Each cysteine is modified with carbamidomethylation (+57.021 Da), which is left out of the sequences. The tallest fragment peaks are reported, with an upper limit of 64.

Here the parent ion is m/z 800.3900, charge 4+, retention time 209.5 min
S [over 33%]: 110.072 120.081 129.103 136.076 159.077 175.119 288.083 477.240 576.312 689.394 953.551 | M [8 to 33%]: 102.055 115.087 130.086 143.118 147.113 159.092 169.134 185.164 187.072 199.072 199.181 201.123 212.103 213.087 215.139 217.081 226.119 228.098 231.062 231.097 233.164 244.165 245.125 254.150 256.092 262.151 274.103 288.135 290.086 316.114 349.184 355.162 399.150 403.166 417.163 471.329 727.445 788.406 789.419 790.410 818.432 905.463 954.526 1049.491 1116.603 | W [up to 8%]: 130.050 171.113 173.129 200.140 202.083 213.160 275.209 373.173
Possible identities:
  DAETWFLSKTEELN[+0.9840]KEVASNSELVQSSR [50%]
  DAETWFLSKTEELNKEVASN[+0.9840]SELVQSSR [35%]
  another sequence or form [15%]
Organism: Homo sapiens
Neutral mass: 3197.531 Da
Peak labels (top candidate): imm. E 102.055 | imm. F 120.081 | a2 159.077 | imm. W 159.092 | y1 175.119 | b2 187.072 | y2-NH3 245.125 | y2 262.151 | b3 316.114 | y3 349.184 | int N[+0.9840]KE-H2O 355.162 | int N[+0.9840]KE 373.173 | b4-H2O 399.150 | b4 417.163 | y4 477.240 | y5 576.312 | y6 689.394 | y7 818.432 | y8 905.463

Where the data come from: The sample under study is from Homo sapiens. The peptides come from proteins digested with trypsin. Tandem mass spectra were obtained by HCD.